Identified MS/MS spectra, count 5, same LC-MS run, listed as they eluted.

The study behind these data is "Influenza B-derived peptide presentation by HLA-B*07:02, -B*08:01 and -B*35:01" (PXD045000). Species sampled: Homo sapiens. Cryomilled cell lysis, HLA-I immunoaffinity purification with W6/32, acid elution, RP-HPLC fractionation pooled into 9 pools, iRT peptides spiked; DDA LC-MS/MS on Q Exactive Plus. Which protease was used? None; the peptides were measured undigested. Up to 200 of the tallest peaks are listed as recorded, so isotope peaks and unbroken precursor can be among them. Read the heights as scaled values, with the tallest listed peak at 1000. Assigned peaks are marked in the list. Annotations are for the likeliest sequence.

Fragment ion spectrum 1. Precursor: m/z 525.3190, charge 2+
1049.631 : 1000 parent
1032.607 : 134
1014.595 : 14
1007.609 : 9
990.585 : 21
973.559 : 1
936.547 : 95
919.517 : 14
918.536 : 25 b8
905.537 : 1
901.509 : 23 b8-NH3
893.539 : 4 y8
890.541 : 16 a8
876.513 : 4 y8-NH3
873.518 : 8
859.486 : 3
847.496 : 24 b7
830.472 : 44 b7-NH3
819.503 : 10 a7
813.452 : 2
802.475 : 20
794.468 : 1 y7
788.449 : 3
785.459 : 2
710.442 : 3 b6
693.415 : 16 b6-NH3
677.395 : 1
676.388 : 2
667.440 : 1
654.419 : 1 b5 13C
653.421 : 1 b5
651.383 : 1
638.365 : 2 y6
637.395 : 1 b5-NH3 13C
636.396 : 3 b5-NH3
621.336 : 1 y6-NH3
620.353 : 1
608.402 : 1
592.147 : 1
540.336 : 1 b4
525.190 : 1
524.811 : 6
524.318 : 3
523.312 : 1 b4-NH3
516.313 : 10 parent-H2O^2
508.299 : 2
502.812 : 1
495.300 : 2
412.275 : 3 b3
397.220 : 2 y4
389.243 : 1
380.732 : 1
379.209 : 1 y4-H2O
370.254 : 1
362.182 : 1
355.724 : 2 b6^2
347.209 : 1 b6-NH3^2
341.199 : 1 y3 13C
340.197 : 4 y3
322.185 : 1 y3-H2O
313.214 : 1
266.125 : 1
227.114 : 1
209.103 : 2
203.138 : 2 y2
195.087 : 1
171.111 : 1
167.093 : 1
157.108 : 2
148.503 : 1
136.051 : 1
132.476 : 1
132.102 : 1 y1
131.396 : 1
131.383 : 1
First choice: RVRQLGHAL
ID confidence: 90%

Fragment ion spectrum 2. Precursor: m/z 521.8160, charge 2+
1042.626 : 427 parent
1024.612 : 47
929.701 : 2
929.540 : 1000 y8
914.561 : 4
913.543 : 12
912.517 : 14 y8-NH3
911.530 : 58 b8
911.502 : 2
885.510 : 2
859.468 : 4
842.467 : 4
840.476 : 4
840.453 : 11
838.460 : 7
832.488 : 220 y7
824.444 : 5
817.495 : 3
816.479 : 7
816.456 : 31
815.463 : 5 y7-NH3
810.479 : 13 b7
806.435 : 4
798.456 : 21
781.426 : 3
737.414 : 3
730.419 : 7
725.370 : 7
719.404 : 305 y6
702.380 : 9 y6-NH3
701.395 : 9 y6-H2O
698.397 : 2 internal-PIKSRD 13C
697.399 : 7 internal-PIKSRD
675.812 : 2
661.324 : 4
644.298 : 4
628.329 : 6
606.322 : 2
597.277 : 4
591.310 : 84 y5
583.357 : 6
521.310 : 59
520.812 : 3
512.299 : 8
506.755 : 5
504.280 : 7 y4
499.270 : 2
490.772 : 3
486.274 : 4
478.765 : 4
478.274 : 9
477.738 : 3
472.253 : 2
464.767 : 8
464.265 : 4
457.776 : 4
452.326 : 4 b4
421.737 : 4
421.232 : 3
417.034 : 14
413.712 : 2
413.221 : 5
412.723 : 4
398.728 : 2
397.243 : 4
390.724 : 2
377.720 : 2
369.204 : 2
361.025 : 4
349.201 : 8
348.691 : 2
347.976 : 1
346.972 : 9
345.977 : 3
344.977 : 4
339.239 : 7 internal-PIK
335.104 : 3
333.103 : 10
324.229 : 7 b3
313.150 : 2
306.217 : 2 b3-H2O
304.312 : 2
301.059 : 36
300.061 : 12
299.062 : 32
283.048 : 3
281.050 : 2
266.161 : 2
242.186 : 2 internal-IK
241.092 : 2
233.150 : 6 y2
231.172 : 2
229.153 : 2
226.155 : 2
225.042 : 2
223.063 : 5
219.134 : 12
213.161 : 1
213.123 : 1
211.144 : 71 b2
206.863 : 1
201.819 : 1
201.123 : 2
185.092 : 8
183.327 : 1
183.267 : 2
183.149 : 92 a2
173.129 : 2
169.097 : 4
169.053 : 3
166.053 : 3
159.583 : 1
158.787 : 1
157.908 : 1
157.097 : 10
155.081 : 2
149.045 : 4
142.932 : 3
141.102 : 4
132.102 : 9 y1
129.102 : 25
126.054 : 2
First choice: IPIKSRDTL
ID confidence: 99%
Likely co-fragmented peptide: SPQFHKVTV (2+, m/z 521.79): b2 185.092, y2 219.134, b3 313.150, y5 583.357, b5 597.277, b6 725.370, y6 730.419, b7 824.444

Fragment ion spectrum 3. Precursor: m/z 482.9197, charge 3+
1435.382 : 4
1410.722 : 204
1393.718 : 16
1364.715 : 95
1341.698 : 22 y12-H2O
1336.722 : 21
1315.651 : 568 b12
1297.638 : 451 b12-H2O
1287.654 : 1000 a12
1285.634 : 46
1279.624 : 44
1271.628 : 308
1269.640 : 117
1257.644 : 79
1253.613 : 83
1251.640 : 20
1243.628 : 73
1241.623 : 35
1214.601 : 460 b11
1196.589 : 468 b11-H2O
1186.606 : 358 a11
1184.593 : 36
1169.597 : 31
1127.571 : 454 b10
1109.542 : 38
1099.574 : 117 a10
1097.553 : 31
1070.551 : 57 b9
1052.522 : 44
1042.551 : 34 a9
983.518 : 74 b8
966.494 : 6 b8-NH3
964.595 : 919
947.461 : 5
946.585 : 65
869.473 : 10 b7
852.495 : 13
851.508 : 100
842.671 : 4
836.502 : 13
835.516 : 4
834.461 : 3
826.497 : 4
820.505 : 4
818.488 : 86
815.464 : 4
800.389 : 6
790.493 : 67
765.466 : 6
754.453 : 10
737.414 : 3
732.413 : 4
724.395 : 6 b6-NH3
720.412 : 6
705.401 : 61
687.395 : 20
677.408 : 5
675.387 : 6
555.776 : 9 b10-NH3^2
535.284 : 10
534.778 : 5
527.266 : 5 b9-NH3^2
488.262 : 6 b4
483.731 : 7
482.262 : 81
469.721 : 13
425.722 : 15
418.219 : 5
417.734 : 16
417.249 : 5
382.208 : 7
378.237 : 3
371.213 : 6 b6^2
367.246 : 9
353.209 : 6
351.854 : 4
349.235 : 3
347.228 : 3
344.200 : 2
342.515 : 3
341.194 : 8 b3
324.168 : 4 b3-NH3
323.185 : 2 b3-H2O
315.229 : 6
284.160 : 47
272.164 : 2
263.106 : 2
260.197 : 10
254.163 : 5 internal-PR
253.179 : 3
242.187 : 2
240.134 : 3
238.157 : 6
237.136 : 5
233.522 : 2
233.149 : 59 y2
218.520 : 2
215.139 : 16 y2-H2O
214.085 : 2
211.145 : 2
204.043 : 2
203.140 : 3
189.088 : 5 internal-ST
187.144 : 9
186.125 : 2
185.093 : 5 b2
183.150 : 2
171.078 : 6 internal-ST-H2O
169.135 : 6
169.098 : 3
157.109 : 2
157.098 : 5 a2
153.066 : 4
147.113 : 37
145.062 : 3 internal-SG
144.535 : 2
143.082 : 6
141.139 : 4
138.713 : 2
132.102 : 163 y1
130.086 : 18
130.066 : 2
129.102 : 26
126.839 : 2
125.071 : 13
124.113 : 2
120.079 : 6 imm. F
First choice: SPRFPRQNSGSTL
ID confidence: 90%

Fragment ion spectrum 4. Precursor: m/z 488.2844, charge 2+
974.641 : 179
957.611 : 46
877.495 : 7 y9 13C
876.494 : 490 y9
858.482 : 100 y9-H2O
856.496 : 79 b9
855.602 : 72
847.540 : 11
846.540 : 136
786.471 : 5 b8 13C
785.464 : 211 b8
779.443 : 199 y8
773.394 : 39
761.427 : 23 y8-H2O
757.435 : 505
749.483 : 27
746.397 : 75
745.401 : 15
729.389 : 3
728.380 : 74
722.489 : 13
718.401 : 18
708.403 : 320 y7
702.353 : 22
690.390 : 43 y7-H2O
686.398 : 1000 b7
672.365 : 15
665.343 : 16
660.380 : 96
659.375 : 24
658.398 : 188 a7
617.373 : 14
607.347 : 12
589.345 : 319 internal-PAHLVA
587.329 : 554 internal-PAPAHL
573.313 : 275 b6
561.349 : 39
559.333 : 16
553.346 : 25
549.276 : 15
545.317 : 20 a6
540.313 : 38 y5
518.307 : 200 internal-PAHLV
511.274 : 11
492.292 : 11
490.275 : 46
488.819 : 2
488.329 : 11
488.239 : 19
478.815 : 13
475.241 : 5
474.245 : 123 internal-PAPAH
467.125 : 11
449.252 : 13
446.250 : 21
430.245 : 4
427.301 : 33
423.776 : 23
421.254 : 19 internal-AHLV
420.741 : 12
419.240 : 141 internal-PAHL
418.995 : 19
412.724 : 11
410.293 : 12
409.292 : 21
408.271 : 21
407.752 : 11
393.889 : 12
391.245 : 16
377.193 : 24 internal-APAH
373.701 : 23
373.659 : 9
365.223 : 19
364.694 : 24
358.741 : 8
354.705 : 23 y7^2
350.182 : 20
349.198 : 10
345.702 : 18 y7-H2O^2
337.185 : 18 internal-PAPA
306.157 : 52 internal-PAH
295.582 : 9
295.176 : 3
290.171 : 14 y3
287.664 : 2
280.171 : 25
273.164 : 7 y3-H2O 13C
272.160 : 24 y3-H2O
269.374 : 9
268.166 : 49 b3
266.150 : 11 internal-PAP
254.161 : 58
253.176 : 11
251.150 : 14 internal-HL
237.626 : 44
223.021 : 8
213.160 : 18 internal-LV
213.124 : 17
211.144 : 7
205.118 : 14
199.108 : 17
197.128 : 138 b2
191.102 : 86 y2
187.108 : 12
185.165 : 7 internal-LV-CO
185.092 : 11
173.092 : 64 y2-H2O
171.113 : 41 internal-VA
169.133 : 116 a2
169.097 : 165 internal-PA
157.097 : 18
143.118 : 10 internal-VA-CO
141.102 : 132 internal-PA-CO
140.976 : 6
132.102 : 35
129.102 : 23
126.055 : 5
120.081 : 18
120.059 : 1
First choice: VPAPAHLVAT
ID confidence: 99%

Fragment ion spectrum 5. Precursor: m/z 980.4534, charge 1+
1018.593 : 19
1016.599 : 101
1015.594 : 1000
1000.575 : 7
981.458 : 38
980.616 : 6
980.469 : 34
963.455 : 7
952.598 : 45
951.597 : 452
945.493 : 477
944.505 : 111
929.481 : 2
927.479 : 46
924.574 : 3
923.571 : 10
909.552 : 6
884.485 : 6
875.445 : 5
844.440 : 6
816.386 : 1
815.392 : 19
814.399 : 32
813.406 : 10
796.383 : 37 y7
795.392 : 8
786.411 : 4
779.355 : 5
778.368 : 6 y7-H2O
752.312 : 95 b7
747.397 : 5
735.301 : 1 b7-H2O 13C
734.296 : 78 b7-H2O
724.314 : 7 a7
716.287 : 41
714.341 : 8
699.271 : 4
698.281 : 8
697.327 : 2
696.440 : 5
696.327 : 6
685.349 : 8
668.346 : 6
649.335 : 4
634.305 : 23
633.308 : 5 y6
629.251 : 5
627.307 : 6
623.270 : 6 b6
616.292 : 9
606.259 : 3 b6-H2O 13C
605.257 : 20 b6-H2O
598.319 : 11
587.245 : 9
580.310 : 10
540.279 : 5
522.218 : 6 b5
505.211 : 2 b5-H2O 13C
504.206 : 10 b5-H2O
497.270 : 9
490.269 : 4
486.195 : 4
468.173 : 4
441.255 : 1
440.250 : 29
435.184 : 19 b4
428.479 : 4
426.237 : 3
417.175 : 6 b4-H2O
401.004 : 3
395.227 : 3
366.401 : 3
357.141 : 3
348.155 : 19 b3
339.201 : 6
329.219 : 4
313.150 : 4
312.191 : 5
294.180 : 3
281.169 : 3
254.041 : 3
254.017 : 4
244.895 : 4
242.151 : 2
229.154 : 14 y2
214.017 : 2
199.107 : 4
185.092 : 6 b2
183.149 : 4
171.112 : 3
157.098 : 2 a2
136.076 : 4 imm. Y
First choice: SPYSSTEPL
ID confidence: 90%